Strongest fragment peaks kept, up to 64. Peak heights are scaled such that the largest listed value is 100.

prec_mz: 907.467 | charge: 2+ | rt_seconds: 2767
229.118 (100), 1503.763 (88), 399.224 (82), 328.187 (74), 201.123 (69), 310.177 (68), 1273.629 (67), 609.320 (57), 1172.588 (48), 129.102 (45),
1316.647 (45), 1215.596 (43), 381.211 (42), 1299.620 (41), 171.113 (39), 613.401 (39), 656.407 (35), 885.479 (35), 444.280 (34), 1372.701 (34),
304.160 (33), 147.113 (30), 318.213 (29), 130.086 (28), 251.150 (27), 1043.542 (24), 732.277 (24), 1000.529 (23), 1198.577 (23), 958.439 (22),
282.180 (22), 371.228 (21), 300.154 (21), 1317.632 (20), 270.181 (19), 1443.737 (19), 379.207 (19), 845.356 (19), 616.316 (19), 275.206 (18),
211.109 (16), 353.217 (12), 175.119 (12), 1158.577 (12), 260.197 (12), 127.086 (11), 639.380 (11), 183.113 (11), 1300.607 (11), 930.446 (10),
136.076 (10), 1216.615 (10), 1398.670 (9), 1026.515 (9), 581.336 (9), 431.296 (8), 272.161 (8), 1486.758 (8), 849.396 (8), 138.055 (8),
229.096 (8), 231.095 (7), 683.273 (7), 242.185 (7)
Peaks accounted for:
y1 147.113
y2 318.213
y3 431.296
y6 656.407
y8 885.479
y10 1043.542
y11 1158.577
y12 1215.596
y13 1316.647
y15 1486.758
b2 229.118
b3 328.187
b4 399.224
y1-H2O 129.102
y1-NH3 130.086
y6-NH3 639.380
y10-NH3 1026.515
y12-NH3 1198.577
y13-NH3 1299.620
b2-H2O 211.109
b3-H2O 310.177
b4-H2O 381.211
b6-H2O 581.336
a2 201.123
a4 371.228
int VA 171.113
int VVA 270.181
int AVT 272.161
int PAL 282.180
Proposed peptide: EVVAVTGDGTNDGPALK(carb)K
Estimated confidence: 0.90
Other contenders: none found
Modified residues: carbamylation on K17; Calculated mass: 1812.9218 Da; Matched intensity: 56%; Backbone bonds with an ion: 12 of 17; Organism: Dreissena polymorpha

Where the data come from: This one is from Dreissena polymorpha. The protease used was trypsin. Instrument: Q Exactive.